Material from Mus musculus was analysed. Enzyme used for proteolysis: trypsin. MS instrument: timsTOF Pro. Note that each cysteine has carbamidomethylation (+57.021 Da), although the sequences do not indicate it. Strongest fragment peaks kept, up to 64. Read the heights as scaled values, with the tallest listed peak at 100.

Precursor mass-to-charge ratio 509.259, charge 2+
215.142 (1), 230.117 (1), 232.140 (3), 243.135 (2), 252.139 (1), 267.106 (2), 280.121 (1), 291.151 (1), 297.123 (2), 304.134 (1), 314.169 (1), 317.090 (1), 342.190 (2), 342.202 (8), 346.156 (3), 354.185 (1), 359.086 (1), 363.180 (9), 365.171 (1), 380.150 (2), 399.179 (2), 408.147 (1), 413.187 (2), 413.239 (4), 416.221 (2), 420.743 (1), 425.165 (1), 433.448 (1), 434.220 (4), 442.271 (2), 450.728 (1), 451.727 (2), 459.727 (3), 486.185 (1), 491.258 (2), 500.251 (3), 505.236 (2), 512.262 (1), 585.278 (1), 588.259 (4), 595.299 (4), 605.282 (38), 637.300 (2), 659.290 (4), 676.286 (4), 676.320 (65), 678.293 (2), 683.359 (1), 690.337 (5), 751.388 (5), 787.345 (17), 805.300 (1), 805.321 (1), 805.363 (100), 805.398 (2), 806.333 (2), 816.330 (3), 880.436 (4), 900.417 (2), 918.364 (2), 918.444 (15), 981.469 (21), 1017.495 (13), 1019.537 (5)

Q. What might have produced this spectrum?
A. {"VLEANGAMGR": "99%"}

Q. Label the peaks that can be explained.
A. 232.140 is y(2); 243.135 is LE internal; 314.169 is LEA internal; 342.202 is b(3); 346.156 is y(3)-NH3; 363.180 is y(3); 413.239 is b(4); 434.220 is y(4); 459.727 is y(9)++; 500.251 is precursor-H2O++; 588.259 is y(6)-NH3; 605.282 is y(6); 659.290 is y(7)-NH3; 676.320 is y(7); 787.345 is y(8)-H2O; 805.363 is y(8); 918.444 is y(9)

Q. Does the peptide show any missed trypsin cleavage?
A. No.

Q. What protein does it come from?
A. Proline rich 36 (Prr36, E9PV26), residues 46 to 55.